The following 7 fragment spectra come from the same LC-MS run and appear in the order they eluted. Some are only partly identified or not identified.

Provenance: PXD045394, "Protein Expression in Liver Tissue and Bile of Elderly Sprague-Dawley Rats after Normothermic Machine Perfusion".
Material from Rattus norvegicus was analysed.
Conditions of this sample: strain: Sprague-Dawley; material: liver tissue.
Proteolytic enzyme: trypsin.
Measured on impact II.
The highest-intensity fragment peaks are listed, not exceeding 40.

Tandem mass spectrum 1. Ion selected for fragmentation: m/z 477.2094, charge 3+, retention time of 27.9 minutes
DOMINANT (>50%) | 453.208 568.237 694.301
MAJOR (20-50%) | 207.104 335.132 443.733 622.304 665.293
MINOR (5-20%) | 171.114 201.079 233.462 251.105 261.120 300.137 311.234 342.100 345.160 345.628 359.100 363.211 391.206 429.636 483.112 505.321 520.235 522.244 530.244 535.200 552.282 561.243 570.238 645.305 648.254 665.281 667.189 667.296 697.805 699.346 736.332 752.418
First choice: RYAMGDAPDYDR, 0.99
Modified residues: none | Precursor mass error: -2.0 ppm | Bonds covered: 6 of 11 | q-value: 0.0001 | Precursor neutral mass: 1428.606 Da
Interpreted peaks:
b6 694.301
y4 568.237
y3 453.208
y5 665.293
b3 391.206
y5-17 648.254
b4 522.244
a3 363.211
y6 736.332

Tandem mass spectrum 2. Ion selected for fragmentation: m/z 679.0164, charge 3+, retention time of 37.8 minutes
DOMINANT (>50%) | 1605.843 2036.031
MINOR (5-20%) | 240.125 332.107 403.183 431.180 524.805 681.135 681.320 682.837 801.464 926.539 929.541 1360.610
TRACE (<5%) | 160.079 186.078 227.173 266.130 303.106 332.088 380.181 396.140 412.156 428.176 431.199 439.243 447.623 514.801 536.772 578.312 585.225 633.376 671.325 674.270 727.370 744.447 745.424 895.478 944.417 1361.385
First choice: (+42.01)-MEKPAASTEPQGPRPALGR, 0.60
Precursor neutral mass: 2034.027 Da
Interpreted peaks:
y10^2 524.805
b3 431.199
b2 303.106

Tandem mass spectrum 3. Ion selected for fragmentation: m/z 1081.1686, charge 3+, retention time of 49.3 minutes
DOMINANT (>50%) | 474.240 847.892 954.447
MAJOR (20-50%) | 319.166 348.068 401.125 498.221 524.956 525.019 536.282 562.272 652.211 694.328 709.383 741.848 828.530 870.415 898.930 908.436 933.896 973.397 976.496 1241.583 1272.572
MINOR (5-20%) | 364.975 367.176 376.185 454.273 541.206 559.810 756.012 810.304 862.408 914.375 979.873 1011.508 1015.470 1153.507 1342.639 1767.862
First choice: DGGAEPLKDAPPGEAAAPGGGPGGGGSGGLSPEPSDR, 0.60
Precursor neutral mass: 3240.484 Da
Interpreted peaks:
y4 474.240
y20^2 847.892
b10 954.447
b15-18^2 694.328
b21^2 908.436
y14 1272.572
b8-17^2 376.185

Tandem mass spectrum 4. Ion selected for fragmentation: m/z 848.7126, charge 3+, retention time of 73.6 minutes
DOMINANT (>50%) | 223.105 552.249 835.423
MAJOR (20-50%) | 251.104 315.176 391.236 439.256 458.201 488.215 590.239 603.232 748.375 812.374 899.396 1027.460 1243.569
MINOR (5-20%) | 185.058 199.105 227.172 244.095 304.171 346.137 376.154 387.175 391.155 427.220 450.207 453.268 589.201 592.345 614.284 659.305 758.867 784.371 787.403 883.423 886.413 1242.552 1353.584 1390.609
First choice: HSVNNPYSQFQDEYSLDEIMK, 0.90
Modified residues: none | Precursor mass error: -4.5 ppm | Bonds covered: 7 of 20 | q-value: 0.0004 | Precursor neutral mass: 2543.116 Da
Interpreted peaks:
b5 552.249
y7 835.423
b8 899.396
b9 1027.460
y3 391.236
b7 812.374
y10 1242.552
b8^2 450.207
y11-17 1353.584
a7 784.371

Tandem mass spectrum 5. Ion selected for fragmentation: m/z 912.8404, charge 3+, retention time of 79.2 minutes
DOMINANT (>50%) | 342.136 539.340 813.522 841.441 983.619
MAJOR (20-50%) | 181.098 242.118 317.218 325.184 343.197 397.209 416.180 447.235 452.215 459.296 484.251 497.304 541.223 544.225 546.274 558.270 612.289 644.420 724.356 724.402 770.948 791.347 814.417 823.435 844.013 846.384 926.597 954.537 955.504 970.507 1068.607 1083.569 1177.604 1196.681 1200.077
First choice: AGTLKPGDTIIEPTSGNTGIGLALAAAVK, 0.90
Modified residues: none | Precursor mass error: -2.8 ppm | Bonds covered: 9 of 28 | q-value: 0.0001 | Species: Rattus norvegicus | Precursor neutral mass: 2735.499 Da
Interpreted peaks:
b9 841.441
y11 983.619
y9 813.522
b9-18 823.435
b10 954.537
b4 343.197
y3 317.218
b4-18 325.184
y17^2 770.948
y10 926.597
y5 459.296

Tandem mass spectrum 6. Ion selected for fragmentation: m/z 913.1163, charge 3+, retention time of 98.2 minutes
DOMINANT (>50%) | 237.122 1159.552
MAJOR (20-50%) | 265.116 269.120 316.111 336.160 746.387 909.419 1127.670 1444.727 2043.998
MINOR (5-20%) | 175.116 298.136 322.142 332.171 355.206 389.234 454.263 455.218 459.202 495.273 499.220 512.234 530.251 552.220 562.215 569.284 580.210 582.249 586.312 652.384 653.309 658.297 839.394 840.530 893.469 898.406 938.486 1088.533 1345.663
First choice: TYADELTAIDSIVSVHIAANWYER, 0.90
Modified residues: none | Precursor mass error: -4.5 ppm | Bonds covered: 8 of 23 | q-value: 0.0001 | Precursor neutral mass: 2736.327 Da
Interpreted peaks:
a2 237.122
y9 1159.552
b2 265.116
y12 1444.727
y7 909.419
b3 336.160
internal ADE 316.111
b5-18 562.215
y4 653.309
y7^2 455.218
y1 175.116
y11 1345.663

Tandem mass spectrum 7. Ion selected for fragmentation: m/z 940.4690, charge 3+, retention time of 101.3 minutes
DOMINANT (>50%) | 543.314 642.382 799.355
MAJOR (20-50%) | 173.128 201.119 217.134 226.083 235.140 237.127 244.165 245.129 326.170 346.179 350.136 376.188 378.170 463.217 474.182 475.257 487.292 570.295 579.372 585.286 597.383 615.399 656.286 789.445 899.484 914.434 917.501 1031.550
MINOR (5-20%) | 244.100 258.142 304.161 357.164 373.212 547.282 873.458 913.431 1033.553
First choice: GVFPFPEVSQEELSEINQFVGPLEK, 0.90
Modified residues: none | Precursor mass error: -7.6 ppm | Bonds covered: 7 of 24 | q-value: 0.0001 | Species: Rattus norvegicus | Precursor neutral mass: 2818.385 Da
Interpreted peaks:
y5 543.314
y6 642.382
internal PEV 326.170
y8 917.501
y9 1031.550
internal PFPEV 570.295
y7 789.445
y8-18 899.484
internal SQEE 474.182
y4-17^2 235.140
b8 873.458
y2-18 258.142
b3 304.161